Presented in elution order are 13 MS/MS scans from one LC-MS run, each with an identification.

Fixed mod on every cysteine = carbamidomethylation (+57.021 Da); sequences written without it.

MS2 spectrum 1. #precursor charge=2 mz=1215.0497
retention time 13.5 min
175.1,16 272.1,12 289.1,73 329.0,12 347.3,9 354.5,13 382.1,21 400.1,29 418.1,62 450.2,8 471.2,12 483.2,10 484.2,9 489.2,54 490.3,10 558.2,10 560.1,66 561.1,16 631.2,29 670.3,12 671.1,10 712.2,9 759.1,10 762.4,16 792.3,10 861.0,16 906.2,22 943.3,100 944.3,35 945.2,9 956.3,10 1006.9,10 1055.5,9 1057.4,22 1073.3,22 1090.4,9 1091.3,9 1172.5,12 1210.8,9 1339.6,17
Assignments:
y1 +R 175.1
y3 +GG 289.1
y5 +AE 489.2
y6 +A 560.1
y7 +A 631.2
y8 +Q 759.1
y10 +PS 943.3
y11 +N 1057.4
y14 +PAN 1339.6
y14++ 670.3
y16++ +PS 762.4
y20++ 956.3
b9 792.3
b10 +N 906.2
b12 +PS 1090.4
b4-H2O 329.0
b7-H2O 558.2
b12-NH3 1073.3
b5-H2O or y4-H2O 400.1
y4 or b5 418.1
y5 iso1 490.3
y6 iso1 561.1
y10 iso1 944.3
Shortlist: {"SASTATGTDNPSPANNPSQAAAEGGR": 0.99}
Explained intensity: 78%; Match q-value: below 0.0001

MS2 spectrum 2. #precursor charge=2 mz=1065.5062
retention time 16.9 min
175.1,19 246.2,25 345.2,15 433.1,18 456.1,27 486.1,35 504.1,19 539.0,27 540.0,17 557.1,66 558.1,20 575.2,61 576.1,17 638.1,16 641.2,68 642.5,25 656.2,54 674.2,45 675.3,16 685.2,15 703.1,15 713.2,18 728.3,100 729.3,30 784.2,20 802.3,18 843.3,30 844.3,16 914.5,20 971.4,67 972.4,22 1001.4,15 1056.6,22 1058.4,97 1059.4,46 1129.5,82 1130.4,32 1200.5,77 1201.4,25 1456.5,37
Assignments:
y1 +R 175.1
y2 +A 246.2
y3 +V 345.2
y6 +PAQ 641.2
y7 +S 728.3
y8 +D 843.3
y9 +A 914.5
y10 +G 971.4
y11 +S 1058.4
y12 +A 1129.5
y13 +A 1200.5
y16 +GAQ 1456.5
b4 433.1
b5 +A 504.1
b6 +A 575.2
b7 +V 674.2
b9 +GA 802.3
b11 +QA 1001.4
y4-NH3 456.1
b5-H2O 486.1
b6-H2O 557.1
b7-H2O 656.2
b8-H2O 713.2
b9-H2O 784.2
a8 703.1
prec-H2O++ 1056.6
b6-H2O iso1 558.1
b6 iso1 576.1
b7 iso1 675.3
y7 iso1 729.3
y8 iso1 844.3
y10 iso1 972.4
y11 iso1 1059.4
y12 iso1 1130.4
y13 iso1 1201.4
Shortlist: {"TSEDAAVGAQAASGADSPAQVAR": 0.99}
Explained intensity: 93%; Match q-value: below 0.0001

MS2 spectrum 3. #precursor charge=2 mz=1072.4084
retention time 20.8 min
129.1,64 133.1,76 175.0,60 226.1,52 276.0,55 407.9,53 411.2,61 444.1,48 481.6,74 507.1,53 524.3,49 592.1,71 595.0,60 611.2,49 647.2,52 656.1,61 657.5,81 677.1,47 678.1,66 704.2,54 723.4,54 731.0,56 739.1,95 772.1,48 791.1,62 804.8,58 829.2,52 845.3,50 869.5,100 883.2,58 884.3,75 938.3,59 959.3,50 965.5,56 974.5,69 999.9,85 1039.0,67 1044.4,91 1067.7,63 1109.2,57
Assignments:
y5 592.1
y6 +M 723.4
y7 +C 883.2
y1-H2O 129.1
Shortlist: {"TYCDYESVNECMEGVCK": 0.90}
Explained intensity: 10%; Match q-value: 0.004

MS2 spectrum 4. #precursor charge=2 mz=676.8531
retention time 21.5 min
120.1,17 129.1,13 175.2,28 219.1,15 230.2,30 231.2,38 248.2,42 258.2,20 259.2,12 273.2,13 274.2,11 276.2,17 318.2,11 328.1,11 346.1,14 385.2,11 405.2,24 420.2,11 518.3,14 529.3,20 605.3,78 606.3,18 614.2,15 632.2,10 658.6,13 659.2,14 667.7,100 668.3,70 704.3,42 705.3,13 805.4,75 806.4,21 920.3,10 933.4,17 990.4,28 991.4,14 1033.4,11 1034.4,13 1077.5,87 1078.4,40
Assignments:
y1 +R 175.2
y3 +MV 405.2
y4 +I 518.3
y5 +S 605.3
y6 +V 704.3
y7 +T 805.4
y8 +Q 933.4
y9 +G 990.4
y10 +S 1077.5
b2 +QF 276.2
b4 +SG 420.2
b2-H2O 258.2
b3-NH3 346.1
b6-NH3 632.2
a2 248.2
prec-H2O++ 667.7
immonium F 120.1
y5 iso1 606.3
y6 iso1 705.3
y7 iso1 806.4
y9 iso1 991.4
y10 iso1 1078.4
Shortlist: {"QFSGQTVSIMVR": 0.99}
Explained intensity: 69%; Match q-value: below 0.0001

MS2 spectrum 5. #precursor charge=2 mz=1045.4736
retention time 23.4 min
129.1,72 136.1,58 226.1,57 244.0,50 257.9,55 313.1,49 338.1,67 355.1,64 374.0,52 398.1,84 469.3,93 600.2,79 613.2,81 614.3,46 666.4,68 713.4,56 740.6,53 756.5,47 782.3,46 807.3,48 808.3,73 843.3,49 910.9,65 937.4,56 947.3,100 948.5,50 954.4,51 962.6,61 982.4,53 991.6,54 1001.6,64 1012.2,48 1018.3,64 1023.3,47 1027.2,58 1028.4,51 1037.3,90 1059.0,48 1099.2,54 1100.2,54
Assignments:
y2 +YR 338.1
y3 +M 469.3
y6 +AHM 808.3
y7 +E 937.4
y8 +Y 1100.2
b9 843.3
b4-H2O 398.1
y4 or b6 600.2
immonium Y 136.1
Shortlist: {"LSQSLAGGEFYEAHMMYR": 0.90}
Explained intensity: 25%; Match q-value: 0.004

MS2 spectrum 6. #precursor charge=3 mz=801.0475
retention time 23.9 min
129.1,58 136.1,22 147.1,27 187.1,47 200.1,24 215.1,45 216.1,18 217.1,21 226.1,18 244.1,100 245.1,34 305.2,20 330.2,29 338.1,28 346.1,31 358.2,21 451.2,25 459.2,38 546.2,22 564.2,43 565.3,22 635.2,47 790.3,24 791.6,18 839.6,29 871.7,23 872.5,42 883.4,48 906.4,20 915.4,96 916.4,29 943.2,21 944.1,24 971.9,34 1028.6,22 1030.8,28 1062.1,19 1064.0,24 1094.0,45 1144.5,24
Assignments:
y1 +K 147.1
y3 +AS 305.2
y14++ 790.3
y16++ +SY 915.4
y17++ +I 971.9
y19++ +DE 1094.0
y20++ +T 1144.5
b2 +IT 215.1
b3 +D 330.2
b4 +E 459.2
y1-H2O 129.1
y2-NH3 217.1
y16-H2O++ 906.4
a2 187.1
immonium Y 136.1
Shortlist: {"ITDEISYEDVEM[Oxidation]GELKEVASK": 0.90}
Explained intensity: 42%; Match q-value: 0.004

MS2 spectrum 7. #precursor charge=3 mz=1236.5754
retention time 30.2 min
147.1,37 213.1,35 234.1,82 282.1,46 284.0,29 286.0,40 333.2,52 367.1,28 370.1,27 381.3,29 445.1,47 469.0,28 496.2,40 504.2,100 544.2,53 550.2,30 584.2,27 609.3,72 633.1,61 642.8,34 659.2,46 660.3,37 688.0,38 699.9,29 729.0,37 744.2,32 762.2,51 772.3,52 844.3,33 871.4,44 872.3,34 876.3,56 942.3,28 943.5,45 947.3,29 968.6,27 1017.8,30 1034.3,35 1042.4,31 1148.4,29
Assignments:
y1 +K 147.1
y2 +S 234.1
y3 +V 333.2
y5 +GN 504.2
y6 +E 633.1
y7 +E 762.2
y8 +N 876.3
y9 +A 947.3
y10 +S 1034.3
y11 +N 1148.4
b2 +VI 213.1
b5 +DPA 496.2
b6 +L 609.3
b7 +Y 772.3
b8 +V 871.4
b9 +A 942.3
Shortlist: {"VIDPALYVANVGASVGDTCNNSDLNNSANEEGNVSK": 0.90}
Explained intensity: 49%; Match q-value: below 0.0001

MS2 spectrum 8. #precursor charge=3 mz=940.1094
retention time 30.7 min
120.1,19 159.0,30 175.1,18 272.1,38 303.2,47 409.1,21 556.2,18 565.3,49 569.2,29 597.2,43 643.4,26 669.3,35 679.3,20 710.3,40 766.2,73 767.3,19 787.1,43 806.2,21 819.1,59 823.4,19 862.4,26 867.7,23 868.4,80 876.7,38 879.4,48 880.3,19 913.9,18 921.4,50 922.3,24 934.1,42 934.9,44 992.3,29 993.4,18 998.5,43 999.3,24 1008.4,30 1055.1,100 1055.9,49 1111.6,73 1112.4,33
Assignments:
y1 +R 175.1
y2 +P 272.1
y3 +H 409.1
y4 +F 556.2
y5 +L 669.3
y7 +HD 921.4
y8 +A 992.3
y9++ +H 565.3
y11++ +GV 643.4
y14++ +FGF 819.1
y15++ +D 876.7
y17++ +ED 998.5
y18++ +L 1055.1
y19++ +L 1111.6
b5 597.2
b6 +L 710.3
b7 +L 823.4
b16++ 913.9
b18+++ +AH 679.3
a5 569.2
y20+++ or b14-H2O++ 787.1
immonium F 120.1
immonium W 159.0
y7 iso1 922.3
y8 iso1 993.4
Shortlist: {"TDWGHLLEDDFGFGVHAHDLFHPR": 0.99}
Explained intensity: 61%; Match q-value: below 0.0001

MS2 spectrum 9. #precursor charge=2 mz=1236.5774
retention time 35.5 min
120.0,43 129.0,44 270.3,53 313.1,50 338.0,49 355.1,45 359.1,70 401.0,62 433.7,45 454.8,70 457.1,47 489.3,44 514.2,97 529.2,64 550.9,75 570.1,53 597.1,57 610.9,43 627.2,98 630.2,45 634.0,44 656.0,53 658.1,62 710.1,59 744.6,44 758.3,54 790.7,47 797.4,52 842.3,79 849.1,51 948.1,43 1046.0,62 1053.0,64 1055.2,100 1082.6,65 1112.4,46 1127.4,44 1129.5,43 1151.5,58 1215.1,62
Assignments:
y3 +IVK 359.1
y9 1112.4
b4 401.0
b5 +L 514.2
b6 +L 627.2
b7 +M 758.3
y1-H2O 129.0
b8-H2O 797.4
Shortlist: {"ATDLLLMGEEASESDDYWSIVK": 0.90}
Explained intensity: 23%; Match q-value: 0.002

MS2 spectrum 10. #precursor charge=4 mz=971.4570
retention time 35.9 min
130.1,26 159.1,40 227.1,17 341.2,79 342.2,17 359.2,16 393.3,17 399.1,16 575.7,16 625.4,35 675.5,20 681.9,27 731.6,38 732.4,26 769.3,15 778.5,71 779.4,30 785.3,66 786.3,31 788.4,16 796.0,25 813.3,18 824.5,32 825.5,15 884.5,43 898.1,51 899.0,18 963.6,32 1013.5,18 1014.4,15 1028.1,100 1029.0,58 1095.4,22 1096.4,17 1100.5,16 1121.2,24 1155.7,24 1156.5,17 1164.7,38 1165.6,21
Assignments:
y3 +PPK 341.2
y7 785.3
y7++ 393.3
y8 +V 884.5
y10 +SE 1100.5
y15++ 778.5
b7 813.3
b10++ +VTH 575.7
b11++ +V 625.4
b12++ +L 681.9
b13++ +V 731.6
b14++ +E 796.0
b15++ +G 824.5
b16++ +F 898.1
b17++ +M 963.6
b18++ +E 1028.1
b19++ +W 1121.2
b20++ +S 1164.7
y1-NH3 130.1
y2-NH3 227.1
b20-H2O++ 1155.7
y9 or b9 1013.5
immonium W 159.1
y7 iso1 786.3
Shortlist: {"LRIEDADVTHVLVEGFMEWSPEGDGSEVPSMEPPK": 0.99}
Explained intensity: 72%; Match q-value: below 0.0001

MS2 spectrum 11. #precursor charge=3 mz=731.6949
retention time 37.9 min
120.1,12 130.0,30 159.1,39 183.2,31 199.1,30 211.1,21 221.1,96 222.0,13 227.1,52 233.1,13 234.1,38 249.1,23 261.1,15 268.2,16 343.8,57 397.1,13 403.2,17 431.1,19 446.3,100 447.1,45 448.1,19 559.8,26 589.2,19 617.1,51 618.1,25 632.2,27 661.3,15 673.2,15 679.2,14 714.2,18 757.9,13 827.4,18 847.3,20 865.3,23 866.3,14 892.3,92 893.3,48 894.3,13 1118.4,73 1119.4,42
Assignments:
y2 +SK 234.1
y4 +PD 446.3
y5 +W 632.2
y7 +PY 892.3
y9 +PE 1118.4
y9++ 559.8
y12++ +WPL 757.9
b2 +TF 249.1
b6 679.2
b7 +W 865.3
y1-NH3 130.0
b6-H2O 661.3
b7-H2O 847.3
a2 221.1
a4 431.1
immonium F 120.1
immonium W 159.1
b7 iso1 866.3
y7 iso1 893.3
y9 iso1 1119.4
Shortlist: {"TFPIGYWPLPEPYWPDSK": 0.90}
Explained intensity: 60%; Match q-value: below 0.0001

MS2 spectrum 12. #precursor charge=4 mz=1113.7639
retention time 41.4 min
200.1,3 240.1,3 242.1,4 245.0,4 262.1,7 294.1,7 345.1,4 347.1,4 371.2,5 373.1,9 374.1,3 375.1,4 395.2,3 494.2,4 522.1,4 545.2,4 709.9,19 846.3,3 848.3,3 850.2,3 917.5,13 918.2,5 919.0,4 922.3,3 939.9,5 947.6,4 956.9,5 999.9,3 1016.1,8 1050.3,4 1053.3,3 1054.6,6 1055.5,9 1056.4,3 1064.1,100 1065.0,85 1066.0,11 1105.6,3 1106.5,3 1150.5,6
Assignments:
y3 +HSK 371.2
y6 +WMC 848.3
y8 +SD 1050.3
y16++ 917.5
y19++ +PPV 1064.1
y21++ +AT 1150.5
b3 +GFG 262.1
b4 +L 375.1
b5 +F 522.1
b10 1053.3
y20-H2O++ 1105.6
b9-H2O 922.3
a4 347.1
a5 494.2
Shortlist: {"GFGLFSSDELQDIDEQMLQATPPVPTNSLASLSDWMCHSK": 0.90}
Explained intensity: 43%; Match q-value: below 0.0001

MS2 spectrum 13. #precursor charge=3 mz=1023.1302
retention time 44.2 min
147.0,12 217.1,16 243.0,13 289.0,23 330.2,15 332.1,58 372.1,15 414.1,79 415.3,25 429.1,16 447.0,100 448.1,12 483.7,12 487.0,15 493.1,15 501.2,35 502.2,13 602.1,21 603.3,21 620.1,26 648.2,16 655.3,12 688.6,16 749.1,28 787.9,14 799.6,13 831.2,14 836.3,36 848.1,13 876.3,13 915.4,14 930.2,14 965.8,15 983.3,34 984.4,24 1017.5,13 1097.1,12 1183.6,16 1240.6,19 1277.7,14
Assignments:
y1 +K 147.0
y4 +PAV 414.1
y5 +S 501.2
y7 +FT 749.1
y8 +S 836.3
y9 +F 983.3
y11 +SL 1183.6
y12 +G 1240.6
b2 +[Acetyl]-MD 289.0
b5 +TDD 620.1
b7 +VE 848.1
b3-H2O 372.1
b4-H2O 487.0
y6 or b5-H2O 602.1
y4 iso1 415.3
y5 iso1 502.2
y9 iso1 984.4
Shortlist: {"[Acetyl]-MDTDDVESNTSSAMSTLGSLFSFTSPAVK": 0.90}
Explained intensity: 49%; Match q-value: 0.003

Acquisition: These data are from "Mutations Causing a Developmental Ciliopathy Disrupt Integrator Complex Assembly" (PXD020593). The study's record names Drosophila melanogaster and Homo sapiens. The sample: strain: S2. The peptides come from proteins digested with trypsin. Instrument: Orbitrap Fusion. The fragment scans are low resolution (about ±0.5 m/z).